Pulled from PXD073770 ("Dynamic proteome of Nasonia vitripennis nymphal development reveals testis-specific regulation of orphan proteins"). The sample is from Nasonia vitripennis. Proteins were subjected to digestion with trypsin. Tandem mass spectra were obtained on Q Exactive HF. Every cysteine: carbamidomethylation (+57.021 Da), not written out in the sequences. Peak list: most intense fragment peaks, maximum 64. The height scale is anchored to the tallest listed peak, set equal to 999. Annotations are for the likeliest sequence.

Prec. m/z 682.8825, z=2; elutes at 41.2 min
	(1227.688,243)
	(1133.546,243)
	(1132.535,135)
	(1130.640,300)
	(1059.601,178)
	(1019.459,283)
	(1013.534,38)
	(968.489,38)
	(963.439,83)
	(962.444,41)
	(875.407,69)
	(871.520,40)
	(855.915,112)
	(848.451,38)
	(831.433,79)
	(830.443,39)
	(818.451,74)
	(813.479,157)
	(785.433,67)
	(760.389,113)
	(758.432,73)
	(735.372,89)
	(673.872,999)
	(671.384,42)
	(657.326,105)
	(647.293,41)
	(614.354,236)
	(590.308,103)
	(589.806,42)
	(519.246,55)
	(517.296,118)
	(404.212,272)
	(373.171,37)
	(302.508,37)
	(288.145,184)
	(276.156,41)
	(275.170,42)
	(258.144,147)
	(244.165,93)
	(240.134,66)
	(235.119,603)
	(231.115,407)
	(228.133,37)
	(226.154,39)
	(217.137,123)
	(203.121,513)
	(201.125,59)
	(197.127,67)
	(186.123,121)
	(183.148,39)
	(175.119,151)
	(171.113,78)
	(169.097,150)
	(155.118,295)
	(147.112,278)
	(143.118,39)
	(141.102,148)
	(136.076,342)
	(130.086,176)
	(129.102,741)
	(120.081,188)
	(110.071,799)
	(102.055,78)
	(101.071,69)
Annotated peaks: 147.112 y1 +K, 276.156 y2 +E, 404.212 y4 +GA, 517.296 y5 +L, 758.432 y7 +QI, 871.520 y8 +L, 1059.601 y10 +ST, 1130.640 y11 +A, 1227.688 y12 +P, 614.354 y12^2+, 235.119 b2 +HP, 735.372 b7, 848.451 b8 +I, 129.102 y1-18, 130.086 y1-17, 258.144 y2-18, 288.145 b3-18, 830.443 b8-18, 831.433 b8-17, 673.872 p-18^2+, 141.102 internal-PA-28, 143.118 internal-LG-28, 169.097 internal-PA, 171.113 internal-LG, 101.071 immonium Q, 102.055 immonium E, 110.071 immonium H
Leading candidate: HPASTLQILGAEK (prob. 0.99)
Share of listed intensity explained: 58% | Protein: Nucleolar protein 58 (100117102, A0A7M7G379) | Species: Nasonia vitripennis | Order taken from the database: S4-T5, G10-A11
Probable second peptide in the scan: VMIGSDLQDEQK [z=2] - 231.115 b2, 275.170 y2, 647.293 y5, 875.407 y7, 962.444 y8, 1019.459 y9